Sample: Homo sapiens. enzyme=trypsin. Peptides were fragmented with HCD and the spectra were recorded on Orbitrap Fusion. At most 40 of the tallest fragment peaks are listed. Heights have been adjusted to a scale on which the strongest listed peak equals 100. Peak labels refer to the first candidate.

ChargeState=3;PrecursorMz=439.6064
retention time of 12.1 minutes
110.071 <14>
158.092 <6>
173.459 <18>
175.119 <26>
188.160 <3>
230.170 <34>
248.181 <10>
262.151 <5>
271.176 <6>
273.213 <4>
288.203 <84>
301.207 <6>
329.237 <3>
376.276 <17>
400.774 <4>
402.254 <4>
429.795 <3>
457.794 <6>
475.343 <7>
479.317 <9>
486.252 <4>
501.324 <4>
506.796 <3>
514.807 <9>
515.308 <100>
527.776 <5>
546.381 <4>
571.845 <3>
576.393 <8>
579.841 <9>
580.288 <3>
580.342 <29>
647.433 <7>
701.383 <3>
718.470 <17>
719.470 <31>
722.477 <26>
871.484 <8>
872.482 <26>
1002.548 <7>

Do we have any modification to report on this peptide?
Yes, it carries a TMT 6/10/11-plex tag on the N-terminus and a TMT 6/10/11-plex tag on K2.

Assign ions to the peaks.
175.119 [y1 +R], 288.203 [y2 +L], 329.237 [b1 +[+229.1629]-V], 400.774 [b3^2+ +K[+229.1629]N], 457.794 [b4^2+ +N], 515.308 [b5^2+ +D], 571.845 [b6^2+ +L], 158.092 [y1-NH3], 271.176 [y2-NH3], 506.796 [b5-NH3^2+], 230.170 [whole tag]

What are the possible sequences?
* [+229.1629]-VK[+229.1629]NNDLR	highly likely

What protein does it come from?
Ribosome-binding protein 1 (RRBP1, Q9P2E9), residues 1015 to 1021.

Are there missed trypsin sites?
The chain stayed uncut after K2, which makes 1.